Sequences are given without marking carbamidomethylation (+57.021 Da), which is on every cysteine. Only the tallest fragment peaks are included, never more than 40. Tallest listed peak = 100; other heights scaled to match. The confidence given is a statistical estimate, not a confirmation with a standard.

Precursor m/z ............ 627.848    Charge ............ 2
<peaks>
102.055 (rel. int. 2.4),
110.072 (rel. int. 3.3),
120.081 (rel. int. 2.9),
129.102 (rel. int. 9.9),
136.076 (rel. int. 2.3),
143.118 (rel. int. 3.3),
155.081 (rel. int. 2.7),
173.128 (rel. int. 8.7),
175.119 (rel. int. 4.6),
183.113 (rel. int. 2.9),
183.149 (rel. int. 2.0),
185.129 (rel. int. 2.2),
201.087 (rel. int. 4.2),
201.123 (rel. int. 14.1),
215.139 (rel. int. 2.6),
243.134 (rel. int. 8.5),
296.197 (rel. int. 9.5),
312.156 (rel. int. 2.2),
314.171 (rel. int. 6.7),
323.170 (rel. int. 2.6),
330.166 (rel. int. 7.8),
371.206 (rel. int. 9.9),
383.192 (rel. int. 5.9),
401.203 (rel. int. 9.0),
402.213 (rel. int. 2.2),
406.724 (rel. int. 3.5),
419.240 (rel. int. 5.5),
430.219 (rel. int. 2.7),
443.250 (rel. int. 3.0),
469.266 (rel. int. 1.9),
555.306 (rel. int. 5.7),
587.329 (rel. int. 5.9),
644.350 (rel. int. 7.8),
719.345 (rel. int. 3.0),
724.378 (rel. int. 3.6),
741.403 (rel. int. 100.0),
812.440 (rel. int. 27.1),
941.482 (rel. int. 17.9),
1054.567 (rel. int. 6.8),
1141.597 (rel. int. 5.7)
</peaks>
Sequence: LSLEAPGPAPFR
P(correct): 99%
Lower-ranked matches: n/a
Calculated monoisotopic mass: 1253.6768 Da; Intensity explained: 87%; Backbone bonds with an ion: 9 of 11; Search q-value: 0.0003; From protein: Protein phosphatase 1 regulatory subunit 3G (PPP1R3G, B7ZBB8); Taxon: Homo sapiens; Precursor neutral mass: 1253.681 Da; Stretches of unproven order: P8-A9, P10-F11
Peaks accounted for: 175.119 y1+ | 419.240 y3+ | 587.329 y5+ | 644.350 y6+ | 741.403 y7+ | 371.206 y7++ | 812.440 y8+ | 406.724 y8++ | 941.482 y9+ | 1054.567 y10+ | 1141.597 y11+ | 201.123 b2+ | 443.250 b4+ | 402.213 y3-NH3+ | 724.378 y7-NH3+ | 183.113 b2-H2O+ | 296.197 b3-H2O+ | 173.128 a2+ | 155.081 PG internal | 201.087 EA internal | 215.139 LE-CO internal | 243.134 LE internal | 312.156 SLE-H2O internal | 314.171 LEA internal | 323.170 APGP internal | 330.166 SLE internal | 401.203 SLEA internal | 102.055 immonium E | 120.081 immonium F

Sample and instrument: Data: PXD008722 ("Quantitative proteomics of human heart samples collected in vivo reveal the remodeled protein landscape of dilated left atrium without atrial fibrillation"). Origin (species): Homo sapiens. Tissue homogenized, TCA precipitated, reduced/alkylated, Lys-C/trypsin in-solution digest, C18 SepPak desalting, high-pH reversed-phase prefractionation into 12 fractions; nano-LC C18 1 h gradient, Q Exactive HF, positive ESI, data-dependent Top12 HCD. Sample conditions: material: right atrium biopsy; clinical group: mitral valve regurgitation; fraction: 10. Digestion was done with trypsin. Which fragmentation method? HCD.